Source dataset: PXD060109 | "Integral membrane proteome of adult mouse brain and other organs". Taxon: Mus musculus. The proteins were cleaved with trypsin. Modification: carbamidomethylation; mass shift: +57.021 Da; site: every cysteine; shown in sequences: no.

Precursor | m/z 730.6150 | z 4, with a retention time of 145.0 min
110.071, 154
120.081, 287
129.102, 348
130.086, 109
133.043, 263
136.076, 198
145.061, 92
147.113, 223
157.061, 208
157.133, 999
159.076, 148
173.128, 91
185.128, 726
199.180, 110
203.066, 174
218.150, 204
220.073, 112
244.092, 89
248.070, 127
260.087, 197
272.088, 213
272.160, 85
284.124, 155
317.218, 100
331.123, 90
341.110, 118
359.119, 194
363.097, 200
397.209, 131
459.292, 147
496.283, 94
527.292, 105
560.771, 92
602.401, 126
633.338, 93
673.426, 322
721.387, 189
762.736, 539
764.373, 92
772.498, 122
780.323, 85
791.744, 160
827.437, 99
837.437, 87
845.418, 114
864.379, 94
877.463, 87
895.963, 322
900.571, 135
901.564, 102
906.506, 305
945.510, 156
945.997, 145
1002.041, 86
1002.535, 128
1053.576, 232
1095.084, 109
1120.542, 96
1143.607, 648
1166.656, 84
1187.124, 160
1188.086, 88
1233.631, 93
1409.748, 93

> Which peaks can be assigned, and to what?
y1 +K = 147.113; y2 +A = 218.150; y4 +QI = 459.292; y6 +FD = 721.387; y8 +GK = 906.506; y9 +F = 1053.576; y9 2+ = 527.292; y10 +L = 1166.656; y12 +NE = 1409.748; y14 2+ +ML = 827.437; y15 2+ +H = 895.963; y16 2+ +V = 945.510; y17 2+ +L = 1002.041; y19 2+ +GE = 1095.084; y20 2+ +P = 1143.607; y20 3+ = 762.736; y21 2+ +S = 1187.124; y21 3+ = 791.744; b2 +LA = 185.128; b3 +S = 272.160; y1-H2O = 129.102; y1-NH3 = 130.086; a2 = 157.133; internal-AS = 159.076; internal-SD = 203.066; internal-CS-CO = 220.073; internal-NE = 244.092; internal-CS = 248.070; internal-PGE = 284.124; internal-SDC = 363.097; internal-PGEL = 397.209; internal-PGELVH = 633.338; Imm-H = 110.071; Imm-F = 120.081; Imm-C(cam) = 133.043; y17 2+ isotope = 1002.535

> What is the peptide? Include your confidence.
LASDCSPGELVHMLNELFGKFDQIAK
Match confidence: confident

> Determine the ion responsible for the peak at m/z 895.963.
The annotation at m/z 895.963 is y15 2+, which stands for the last 15 residues (HMLNELFGKFDQIAK), charge 2+.

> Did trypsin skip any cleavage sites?
1 found, after K20.